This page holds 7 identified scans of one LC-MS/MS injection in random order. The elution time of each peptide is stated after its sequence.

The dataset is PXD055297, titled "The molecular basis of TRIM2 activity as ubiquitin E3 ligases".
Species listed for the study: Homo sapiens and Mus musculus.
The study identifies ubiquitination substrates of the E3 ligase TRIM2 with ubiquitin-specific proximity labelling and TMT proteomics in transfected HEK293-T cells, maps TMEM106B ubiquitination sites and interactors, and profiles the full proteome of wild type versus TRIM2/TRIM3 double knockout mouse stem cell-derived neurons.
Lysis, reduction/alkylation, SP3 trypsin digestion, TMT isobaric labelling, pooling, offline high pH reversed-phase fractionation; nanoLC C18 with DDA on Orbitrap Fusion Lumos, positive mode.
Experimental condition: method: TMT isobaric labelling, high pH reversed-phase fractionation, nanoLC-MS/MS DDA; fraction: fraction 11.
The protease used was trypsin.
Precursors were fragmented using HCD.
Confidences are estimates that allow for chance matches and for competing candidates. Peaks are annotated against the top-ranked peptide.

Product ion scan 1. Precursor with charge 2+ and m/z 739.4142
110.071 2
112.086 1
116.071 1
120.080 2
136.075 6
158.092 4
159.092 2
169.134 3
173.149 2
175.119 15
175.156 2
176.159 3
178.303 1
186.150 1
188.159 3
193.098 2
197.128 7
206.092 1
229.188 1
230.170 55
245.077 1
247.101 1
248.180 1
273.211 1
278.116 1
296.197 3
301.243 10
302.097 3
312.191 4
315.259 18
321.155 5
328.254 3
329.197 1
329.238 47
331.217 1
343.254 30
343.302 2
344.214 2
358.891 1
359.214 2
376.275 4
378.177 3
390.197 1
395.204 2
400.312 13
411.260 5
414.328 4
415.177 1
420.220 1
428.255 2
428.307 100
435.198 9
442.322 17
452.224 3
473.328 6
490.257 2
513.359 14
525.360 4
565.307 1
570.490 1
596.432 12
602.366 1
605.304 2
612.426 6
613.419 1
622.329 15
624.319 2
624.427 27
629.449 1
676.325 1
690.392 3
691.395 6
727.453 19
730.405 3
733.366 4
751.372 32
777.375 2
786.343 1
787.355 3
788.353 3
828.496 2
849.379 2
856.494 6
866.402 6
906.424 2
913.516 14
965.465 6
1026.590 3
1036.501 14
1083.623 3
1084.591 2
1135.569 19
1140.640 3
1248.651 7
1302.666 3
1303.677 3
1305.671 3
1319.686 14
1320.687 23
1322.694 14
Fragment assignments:
m/z 175.119: y1
m/z 395.204: y3
m/z 452.224: y4
m/z 565.307: y5
m/z 622.329: y6
m/z 751.372: y7
m/z 866.402: y8
m/z 965.465: y9
m/z 1036.501: y10
m/z 1135.569: y11
m/z 343.254: b1
m/z 442.322: b2
m/z 513.359: b3
m/z 612.426: b4
m/z 727.453: b5
m/z 856.494: b6
m/z 913.516: b7
m/z 1083.623: b9
m/z 1140.640: b10
m/z 158.092: y1-17
m/z 321.155: y2-17
m/z 378.177: y3-17
m/z 435.198: y4-17
m/z 605.304: y6-17
m/z 733.366: y7-18
m/z 849.379: y8-17
m/z 315.259: a1
m/z 414.328: a2
m/z 828.496: a6
m/z 730.405: prec-18^2
m/z 302.097: DEG internal
m/z 112.086: imm. R-17
m/z 136.075: imm. Y
m/z 230.170: whole tag
Sequence: (tmt)-LVAVDEGIGGYR, very strong, 99%
RT: 62.6 min

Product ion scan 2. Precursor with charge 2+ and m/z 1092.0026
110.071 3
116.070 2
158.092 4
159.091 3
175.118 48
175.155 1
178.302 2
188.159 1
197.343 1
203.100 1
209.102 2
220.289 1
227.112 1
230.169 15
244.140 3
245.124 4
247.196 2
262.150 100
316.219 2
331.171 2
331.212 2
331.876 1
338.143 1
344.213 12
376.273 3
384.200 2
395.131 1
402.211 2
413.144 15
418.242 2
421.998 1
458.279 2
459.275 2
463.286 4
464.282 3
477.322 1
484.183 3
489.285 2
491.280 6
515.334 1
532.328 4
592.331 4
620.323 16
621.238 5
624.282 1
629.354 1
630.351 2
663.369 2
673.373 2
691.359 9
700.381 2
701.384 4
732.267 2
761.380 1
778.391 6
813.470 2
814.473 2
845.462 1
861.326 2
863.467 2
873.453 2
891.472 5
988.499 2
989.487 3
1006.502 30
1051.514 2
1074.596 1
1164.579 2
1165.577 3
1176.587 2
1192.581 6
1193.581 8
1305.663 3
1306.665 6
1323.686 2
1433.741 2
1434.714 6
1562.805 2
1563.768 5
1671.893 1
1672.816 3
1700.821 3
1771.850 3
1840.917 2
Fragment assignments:
m/z 175.118: y1
m/z 262.150: y2
m/z 413.144: y3
m/z 484.183: y4
m/z 621.238: y5
m/z 344.213: b1
m/z 491.280: b2
m/z 620.323: b3
m/z 691.359: b4
m/z 778.391: b5
m/z 891.472: b6
m/z 1006.502: b7
m/z 1192.581: b8
m/z 1305.663: b9
m/z 158.092: y1-17
m/z 244.140: y2-18
m/z 245.124: y2-17
m/z 395.131: y3-18
m/z 732.267: y6-18
m/z 988.499: b7-18
m/z 316.219: a1
m/z 463.286: a2
m/z 592.331: a3
m/z 663.369: a4
m/z 1164.579: a8
m/z 209.102: HA internal
m/z 338.143: EHA internal
m/z 110.071: imm. H
m/z 159.091: imm. W
m/z 230.169: whole tag
m/z 1165.577: a8 13C
m/z 1193.581: b8 13C
Sequence: (tmt)-NFEASLDWLQEHAC(triox)SR, strong, 90%
RT: 84.0 min

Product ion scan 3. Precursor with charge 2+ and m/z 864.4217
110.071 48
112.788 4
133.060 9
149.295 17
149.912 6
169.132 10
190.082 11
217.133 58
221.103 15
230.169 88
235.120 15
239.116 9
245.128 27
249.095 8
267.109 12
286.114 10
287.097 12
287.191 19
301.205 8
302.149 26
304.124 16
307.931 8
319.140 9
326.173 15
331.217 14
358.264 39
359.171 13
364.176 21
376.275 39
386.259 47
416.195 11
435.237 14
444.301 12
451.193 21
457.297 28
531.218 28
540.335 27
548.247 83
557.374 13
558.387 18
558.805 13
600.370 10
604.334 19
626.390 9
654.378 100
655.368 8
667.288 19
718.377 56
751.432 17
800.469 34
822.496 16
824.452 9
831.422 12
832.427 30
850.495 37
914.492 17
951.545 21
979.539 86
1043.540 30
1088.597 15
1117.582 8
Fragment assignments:
m/z 133.060: y1
m/z 190.082: y2
m/z 304.124: y4
m/z 451.193: y5
m/z 548.247: y6
m/z 287.191: b1
m/z 386.259: b2
m/z 457.297: b3
m/z 604.334: b4
m/z 718.377: b5
m/z 914.492: b7
m/z 1043.540: b8
m/z 286.114: y4-18
m/z 287.097: y4-17
m/z 531.218: y6-17
m/z 540.335: b4-64
m/z 654.378: b5-64
m/z 751.432: b6-64
m/z 850.495: b7-64
m/z 979.539: b8-64
m/z 358.264: a2
m/z 832.427: prec-64^2
m/z 302.149: PFG internal
m/z 319.140: FGGG internal
m/z 326.173: PVE internal
m/z 359.171: PFGG internal
m/z 416.195: PFGGG internal
m/z 110.071: imm. H
m/z 230.169: whole tag
Sequence: (tmt)-GVAM(ox)NPVEHPFGGGN, very strong, 99%
RT: 44.2 min

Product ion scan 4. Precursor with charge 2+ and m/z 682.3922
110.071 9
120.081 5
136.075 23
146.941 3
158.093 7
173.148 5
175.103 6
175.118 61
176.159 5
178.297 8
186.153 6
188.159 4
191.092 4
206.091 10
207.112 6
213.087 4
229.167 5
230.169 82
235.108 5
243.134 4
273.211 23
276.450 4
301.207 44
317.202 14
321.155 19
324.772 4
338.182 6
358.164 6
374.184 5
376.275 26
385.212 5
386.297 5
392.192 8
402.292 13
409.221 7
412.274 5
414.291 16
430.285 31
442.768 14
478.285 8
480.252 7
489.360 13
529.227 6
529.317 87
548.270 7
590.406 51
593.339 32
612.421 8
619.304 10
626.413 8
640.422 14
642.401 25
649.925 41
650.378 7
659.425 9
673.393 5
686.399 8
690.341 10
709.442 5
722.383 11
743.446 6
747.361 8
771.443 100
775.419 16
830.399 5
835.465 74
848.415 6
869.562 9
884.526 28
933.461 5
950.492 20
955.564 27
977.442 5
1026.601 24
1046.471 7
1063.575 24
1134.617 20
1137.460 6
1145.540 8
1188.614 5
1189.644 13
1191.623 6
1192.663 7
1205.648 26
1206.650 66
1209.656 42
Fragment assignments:
m/z 175.118: y1
m/z 338.182: y2
m/z 409.221: y3
m/z 480.252: y4
m/z 593.339: y5
m/z 722.383: y6
m/z 835.465: y7
m/z 950.492: y8
m/z 1063.575: y9
m/z 301.207: b1
m/z 414.291: b2
m/z 529.317: b3
m/z 642.401: b4
m/z 771.443: b5
m/z 884.526: b6
m/z 955.564: b7
m/z 1026.601: b8
m/z 158.093: y1-17
m/z 321.155: y2-17
m/z 392.192: y3-17
m/z 933.461: y8-17
m/z 273.211: a1
m/z 386.297: a2
m/z 743.446: a5
m/z 673.393: prec-18^2
m/z 207.112: AY-28 internal
m/z 235.108: AY internal
m/z 243.134: IE internal
m/z 136.075: imm. Y
m/z 230.169: whole tag
Sequence: (tmt)-ALDIEIAAYR, very strong, 99%
RT: 70.9 min

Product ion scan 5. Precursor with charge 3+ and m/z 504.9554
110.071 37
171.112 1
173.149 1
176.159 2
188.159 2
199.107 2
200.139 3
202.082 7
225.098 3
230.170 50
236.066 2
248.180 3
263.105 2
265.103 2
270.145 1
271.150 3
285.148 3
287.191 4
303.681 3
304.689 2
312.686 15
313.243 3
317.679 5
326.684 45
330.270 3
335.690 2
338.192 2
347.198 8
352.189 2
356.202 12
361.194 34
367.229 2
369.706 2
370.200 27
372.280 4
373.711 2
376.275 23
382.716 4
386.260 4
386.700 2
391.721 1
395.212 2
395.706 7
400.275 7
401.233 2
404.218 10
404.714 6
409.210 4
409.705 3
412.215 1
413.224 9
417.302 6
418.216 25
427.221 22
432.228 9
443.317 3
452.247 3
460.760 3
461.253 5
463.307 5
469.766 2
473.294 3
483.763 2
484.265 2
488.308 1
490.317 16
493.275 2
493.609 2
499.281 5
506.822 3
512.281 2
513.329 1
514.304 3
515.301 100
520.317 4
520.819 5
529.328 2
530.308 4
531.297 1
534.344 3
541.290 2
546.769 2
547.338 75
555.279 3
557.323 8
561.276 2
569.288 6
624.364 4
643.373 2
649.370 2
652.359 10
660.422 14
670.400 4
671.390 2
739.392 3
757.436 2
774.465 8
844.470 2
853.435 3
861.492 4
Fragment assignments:
m/z 376.275: y1
m/z 490.317: y2
m/z 547.338: y3
m/z 660.422: y4
m/z 774.465: y5
m/z 861.492: y6
m/z 287.191: b1
m/z 400.275: b2
m/z 515.301: b3
m/z 652.359: b4
m/z 326.684: b4^2
m/z 739.392: b5
m/z 370.200: b5^2
m/z 853.435: b6
m/z 427.221: b6^2
m/z 483.763: b7^2
m/z 473.294: y2-17
m/z 529.328: y3-18
m/z 530.308: y3-17
m/z 757.436: y5-17
m/z 844.470: y6-17
m/z 317.679: b4-18^2
m/z 361.194: b5-18^2
m/z 418.216: b6-18^2
m/z 372.280: a2
m/z 624.364: a4
m/z 499.281: prec-17^3
m/z 171.112: IG internal
m/z 202.082: SN internal
m/z 225.098: HS internal
m/z 110.071: imm. H
m/z 230.170: whole tag
m/z 484.265: b7^2 13C
Sequence: (tmt)-GIDHSNIGNK(tmt), very strong, 99%
RT: 25.9 min

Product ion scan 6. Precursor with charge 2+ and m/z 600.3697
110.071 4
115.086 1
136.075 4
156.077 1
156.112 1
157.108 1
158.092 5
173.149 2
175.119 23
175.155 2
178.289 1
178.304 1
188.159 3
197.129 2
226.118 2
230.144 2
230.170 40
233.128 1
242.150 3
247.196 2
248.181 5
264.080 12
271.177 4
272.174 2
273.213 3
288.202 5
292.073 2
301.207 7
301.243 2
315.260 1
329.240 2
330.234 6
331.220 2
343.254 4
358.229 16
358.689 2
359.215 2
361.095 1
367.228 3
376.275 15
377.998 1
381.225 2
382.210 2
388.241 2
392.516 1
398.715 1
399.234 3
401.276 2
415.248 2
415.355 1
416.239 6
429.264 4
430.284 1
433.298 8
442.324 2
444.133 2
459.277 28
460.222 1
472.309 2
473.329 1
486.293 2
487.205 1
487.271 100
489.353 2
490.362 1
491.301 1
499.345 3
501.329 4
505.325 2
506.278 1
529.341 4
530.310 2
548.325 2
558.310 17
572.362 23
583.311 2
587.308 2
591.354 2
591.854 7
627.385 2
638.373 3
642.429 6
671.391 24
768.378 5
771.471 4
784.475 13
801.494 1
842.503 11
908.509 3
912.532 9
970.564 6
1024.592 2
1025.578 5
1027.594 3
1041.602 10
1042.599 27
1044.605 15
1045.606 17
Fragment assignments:
m/z 175.119: y1
m/z 288.202: y2
m/z 529.341: y4
m/z 642.429: y5
m/z 771.471: y6
m/z 842.503: y7
m/z 358.229: b1
m/z 429.264: b2
m/z 558.310: b3
m/z 671.391: b4
m/z 784.475: b5
m/z 912.532: b6
m/z 157.108: y1-18
m/z 158.092: y1-17
m/z 271.177: y2-17
m/z 399.234: y3-17
m/z 330.234: a1
m/z 530.310: a3
m/z 591.854: prec-17^2
m/z 230.170: whole tag
Sequence: (tmt)-QAEILQLR, very strong, 99%
RT: 53.7 min

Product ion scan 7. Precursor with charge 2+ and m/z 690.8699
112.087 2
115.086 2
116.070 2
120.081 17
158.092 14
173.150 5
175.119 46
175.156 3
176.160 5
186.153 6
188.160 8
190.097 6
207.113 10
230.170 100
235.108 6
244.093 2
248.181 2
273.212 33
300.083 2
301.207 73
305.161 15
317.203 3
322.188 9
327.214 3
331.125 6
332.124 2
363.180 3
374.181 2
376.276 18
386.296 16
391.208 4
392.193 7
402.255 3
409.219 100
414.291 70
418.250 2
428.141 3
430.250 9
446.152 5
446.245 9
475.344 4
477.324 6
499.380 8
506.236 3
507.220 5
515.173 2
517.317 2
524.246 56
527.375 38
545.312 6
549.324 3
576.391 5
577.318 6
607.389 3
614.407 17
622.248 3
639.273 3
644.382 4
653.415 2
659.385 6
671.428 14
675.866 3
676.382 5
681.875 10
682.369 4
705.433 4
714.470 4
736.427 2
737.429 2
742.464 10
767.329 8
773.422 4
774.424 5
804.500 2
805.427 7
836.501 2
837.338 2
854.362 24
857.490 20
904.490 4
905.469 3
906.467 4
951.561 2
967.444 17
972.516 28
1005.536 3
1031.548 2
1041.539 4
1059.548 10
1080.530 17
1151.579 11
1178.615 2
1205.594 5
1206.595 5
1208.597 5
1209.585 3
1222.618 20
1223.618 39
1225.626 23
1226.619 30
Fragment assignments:
m/z 175.119: y1
m/z 322.188: y2
m/z 409.219: y3
m/z 524.246: y4
m/z 639.273: y5
m/z 767.329: y7
m/z 854.362: y8
m/z 967.444: y9
m/z 1080.530: y10
m/z 301.207: b1
m/z 414.291: b2
m/z 527.375: b3
m/z 614.407: b4
m/z 671.428: b5
m/z 742.464: b6
m/z 857.490: b7
m/z 972.516: b8
m/z 1059.548: b9
m/z 158.092: y1-17
m/z 305.161: y2-17
m/z 391.208: y3-18
m/z 392.193: y3-17
m/z 506.236: y4-18
m/z 507.220: y4-17
m/z 622.248: y5-17
m/z 837.338: y8-17
m/z 653.415: b5-18
m/z 1041.539: b9-18
m/z 273.212: a1
m/z 386.296: a2
m/z 499.380: a3
m/z 714.470: a6
m/z 207.113: SF-28 internal
m/z 235.108: SF internal
m/z 244.093: GAD internal
m/z 331.125: SGAD internal
m/z 112.087: imm. R-17
m/z 120.081: imm. F
m/z 230.170: whole tag
Sequence: (tmt)-ALISGADDSFR, very strong, 99%
RT: 54.0 min